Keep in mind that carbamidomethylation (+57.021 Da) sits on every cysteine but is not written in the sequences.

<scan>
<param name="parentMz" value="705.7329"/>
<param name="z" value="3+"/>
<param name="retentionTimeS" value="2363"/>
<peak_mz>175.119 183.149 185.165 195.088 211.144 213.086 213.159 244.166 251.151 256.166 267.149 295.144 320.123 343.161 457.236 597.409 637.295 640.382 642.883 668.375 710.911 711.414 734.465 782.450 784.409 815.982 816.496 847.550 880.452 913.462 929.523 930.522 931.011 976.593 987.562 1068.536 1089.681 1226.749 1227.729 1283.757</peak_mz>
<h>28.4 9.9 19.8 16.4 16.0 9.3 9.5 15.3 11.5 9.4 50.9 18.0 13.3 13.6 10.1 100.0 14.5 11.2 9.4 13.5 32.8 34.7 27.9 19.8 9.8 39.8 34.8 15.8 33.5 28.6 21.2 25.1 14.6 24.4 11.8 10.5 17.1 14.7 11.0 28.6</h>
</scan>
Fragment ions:
m/z 175.119: y1
m/z 183.149: int PI-CO
m/z 185.165: int LV-CO
m/z 195.088: int HG
m/z 211.144: int PI
m/z 213.086: int DP
m/z 213.159: int LV
m/z 251.151: int IH
m/z 256.166: b2
m/z 343.161: int IND
m/z 597.409: y5
m/z 710.911: y12^2
m/z 711.414: y12^2 iso1
m/z 734.465: y6
m/z 815.982: y14^2
m/z 847.550: y7
m/z 930.522: y16^2
m/z 976.593: y8
m/z 1089.681: y9
m/z 1283.757: y11
Proposed peptides:
* [+43.0058]-VINDPIHGHIELHPLLVR, very strong, 99%
Molecular formula: C96H155N29O25
Calculated monoisotopic mass: 2114.1749 Da
Error: +0.9 ppm
Explained intensity: 57%
Bond coverage: 10 of 17
Protein match: Deoxynucleoside triphosphate triphosphohydrolase SAMHD1 (SAMHD1, Q9Y3Z3)
Organism: Homo sapiens
Measured neutral mass: 2114.177 Da

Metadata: The sample under study is from Homo sapiens. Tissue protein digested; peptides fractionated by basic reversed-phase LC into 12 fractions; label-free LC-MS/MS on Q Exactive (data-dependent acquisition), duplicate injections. Sample details: material: lung tissue; clinical group: lung squamous cell carcinoma tumor; method: label-free LC-MS/MS, Q Exactive, basic reversed-phase fractionation; fraction: bRPLC fraction 07. The digesting enzyme was trypsin. The experiment used HCD for fragmentation.